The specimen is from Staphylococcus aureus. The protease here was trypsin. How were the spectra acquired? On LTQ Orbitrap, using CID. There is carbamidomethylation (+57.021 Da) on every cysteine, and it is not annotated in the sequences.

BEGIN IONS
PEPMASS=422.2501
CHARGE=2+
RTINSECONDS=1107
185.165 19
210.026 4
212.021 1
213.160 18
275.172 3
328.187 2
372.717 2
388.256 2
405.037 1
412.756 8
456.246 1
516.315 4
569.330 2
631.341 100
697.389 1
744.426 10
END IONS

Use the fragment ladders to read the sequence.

The precursor has m/z 422.2501 and charge 2+, which gives a neutral mass of 842.486 Da.

y series, reading in from the C-terminus, initial value water plus a proton (19.018):
y 275.172: +256.154 = a gap consistent with K + Q
y 388.256: +113.084 = L/I
y 516.315: +128.059 = Q
y 631.341: +115.026 = D
y 744.426: +113.085 = L/I
MH+ exceeds the last y ion by 99.07, corresponding to V

The b ladder begins at 1.007 (a proton) and is read from the N-terminus:
b2 213.160: +212.153 = a gap consistent with L/I + V
b3 328.187: +115.027 = D
b4 456.246: +128.059 = Q
b5 569.330: +113.084 = L/I
b 697.389: +128.059 = a gap consistent with Q, or A + G
Delta mass, final b ion to full peptide (MH+ minus water): 128.09 = K

These steps get as far as VLDQL[gap 128.059]K, leaving the gaps open. L stands for leucine or isoleucine, which have the same mass.

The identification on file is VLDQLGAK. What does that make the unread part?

GA accounts for the 128.059 gap (calc. 128.059).
The peptide's calculated mass is 842.486 Da.

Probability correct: 99%
Assigned peaks:
275.172  y3
388.256  y4
516.315  y5
631.341  y6
744.426  y7
372.717  y7(2+)
213.160  b2
328.187  b3
456.246  b4
569.330  b5
697.389  b7
185.165  a2